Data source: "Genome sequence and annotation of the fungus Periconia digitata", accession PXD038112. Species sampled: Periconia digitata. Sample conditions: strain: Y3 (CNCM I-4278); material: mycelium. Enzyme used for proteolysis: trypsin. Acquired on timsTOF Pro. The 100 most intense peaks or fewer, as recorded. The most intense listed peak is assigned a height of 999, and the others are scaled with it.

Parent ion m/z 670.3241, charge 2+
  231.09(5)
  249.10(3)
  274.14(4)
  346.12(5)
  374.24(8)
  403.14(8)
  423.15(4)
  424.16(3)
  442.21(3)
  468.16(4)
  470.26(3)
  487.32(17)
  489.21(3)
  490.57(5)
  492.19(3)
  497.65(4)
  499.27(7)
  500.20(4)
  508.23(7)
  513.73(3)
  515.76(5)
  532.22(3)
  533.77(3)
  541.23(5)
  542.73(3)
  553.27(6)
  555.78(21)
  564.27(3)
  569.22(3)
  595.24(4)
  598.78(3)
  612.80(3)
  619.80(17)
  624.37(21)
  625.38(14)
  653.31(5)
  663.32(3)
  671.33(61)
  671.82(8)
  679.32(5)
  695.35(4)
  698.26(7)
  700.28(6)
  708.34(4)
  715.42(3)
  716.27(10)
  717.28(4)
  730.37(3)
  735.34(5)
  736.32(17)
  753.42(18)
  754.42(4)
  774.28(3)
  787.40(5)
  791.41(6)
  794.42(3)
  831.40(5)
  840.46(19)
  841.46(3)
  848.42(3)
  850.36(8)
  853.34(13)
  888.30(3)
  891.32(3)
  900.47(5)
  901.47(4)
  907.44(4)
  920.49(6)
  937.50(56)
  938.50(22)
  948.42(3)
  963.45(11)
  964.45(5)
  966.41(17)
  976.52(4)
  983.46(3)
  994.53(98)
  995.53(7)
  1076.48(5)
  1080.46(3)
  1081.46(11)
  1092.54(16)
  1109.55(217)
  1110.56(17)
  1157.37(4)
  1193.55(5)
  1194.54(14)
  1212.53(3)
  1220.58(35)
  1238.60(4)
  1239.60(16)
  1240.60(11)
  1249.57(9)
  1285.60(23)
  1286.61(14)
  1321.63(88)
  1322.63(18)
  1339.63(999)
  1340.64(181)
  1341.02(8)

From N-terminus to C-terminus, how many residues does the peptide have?
A total of 12 residues.

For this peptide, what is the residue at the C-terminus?
Lysine [K].

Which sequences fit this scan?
{"TEDGPSEHLNIK": "99%"}

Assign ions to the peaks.
* 374.24 = y3
* 487.32 = y4
* 624.37 = y5
* 753.42 = y6
* 840.46 = y7
* 937.50 = y8
* 994.53 = y9
* 1109.55 = y10
* 1238.60 = y11
* 619.80 = y11^2+
* 231.09 = b2
* 346.12 = b3
* 403.14 = b4
* 500.20 = b5
* 716.27 = b7
* 853.34 = b8
* 966.41 = b9
* 1080.46 = b10
* 1193.55 = b11
* 920.49 = y8-NH3
* 976.52 = y9-H2O
* 1092.54 = y10-NH3
* 1220.58 = y11-H2O
* 569.22 = b6-H2O
* 698.26 = b7-H2O
* 532.22 = b10-NH3^2+
* 1339.63 = p
* 564.27 = internal PSEHL
* 625.38 = y5 isotope
* 754.42 = y6 isotope
* 841.46 = y7 isotope
* 938.50 = y8 isotope
* 995.53 = y9 isotope
* 1110.56 = y10 isotope
* 1340.64 = p isotope

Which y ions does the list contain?
y3, y4, y5, y6, y7, y8, y9, y10 and y11.